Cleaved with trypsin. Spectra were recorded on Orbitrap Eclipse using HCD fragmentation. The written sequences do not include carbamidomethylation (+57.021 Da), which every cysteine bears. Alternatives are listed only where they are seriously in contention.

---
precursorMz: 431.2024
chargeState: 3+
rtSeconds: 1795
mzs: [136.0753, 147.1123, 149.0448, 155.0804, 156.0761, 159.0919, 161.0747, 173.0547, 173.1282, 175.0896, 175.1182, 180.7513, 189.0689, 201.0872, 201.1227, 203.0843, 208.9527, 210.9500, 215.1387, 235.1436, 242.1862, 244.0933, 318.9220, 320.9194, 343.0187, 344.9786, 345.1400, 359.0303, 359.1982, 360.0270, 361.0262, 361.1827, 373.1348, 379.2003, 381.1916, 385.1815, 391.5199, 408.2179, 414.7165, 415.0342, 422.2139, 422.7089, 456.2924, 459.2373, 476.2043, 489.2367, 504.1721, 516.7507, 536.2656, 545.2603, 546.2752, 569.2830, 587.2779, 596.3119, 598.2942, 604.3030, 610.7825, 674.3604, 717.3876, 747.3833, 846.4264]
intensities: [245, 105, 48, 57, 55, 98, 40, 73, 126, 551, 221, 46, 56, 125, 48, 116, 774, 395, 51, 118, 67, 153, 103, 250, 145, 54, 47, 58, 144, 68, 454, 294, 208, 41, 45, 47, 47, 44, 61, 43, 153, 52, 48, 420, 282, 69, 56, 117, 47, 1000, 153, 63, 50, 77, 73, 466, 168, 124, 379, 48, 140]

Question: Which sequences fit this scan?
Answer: AMGDAEIKDGER - confident

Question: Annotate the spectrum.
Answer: {"MG-CO internal": 161.0747, "GD internal": 173.0547, "a2+": 175.0896, "y1+": 175.1182, "MG internal": 189.0689, "AE internal": 201.0872, "b2+": 203.0843, "IK internal": 242.1862, "GDA internal": 244.0933, "y6++": 359.1982, "y3+": 361.1827, "GDAE internal": 373.1348, "y7-H2O++": 414.7165, "y8++": 459.2373, "y4+": 476.2043, "y9++": 516.7507, "y10++": 545.2603, "y5-NH3+": 587.2779, "y5+": 604.3030, "y11++": 610.7825, "y6+": 717.3876, "y7+": 846.4264}

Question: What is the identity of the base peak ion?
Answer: It is y10++ at m/z 545.2603: the last 10 residues (GDAEIKDGER), charge 2+.

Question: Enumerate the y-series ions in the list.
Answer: y1, y3, y4, y5, y6, y7, y8, y9, y10 and y11.

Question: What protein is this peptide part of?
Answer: Coatomer subunit beta' (Copb2, A0A8C2L9G7), residues 329 to 340 (other genes whose proteins hold it: 1).

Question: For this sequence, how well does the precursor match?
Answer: Theoretical m/z = 431.2031, thus error = -1.6 ppm.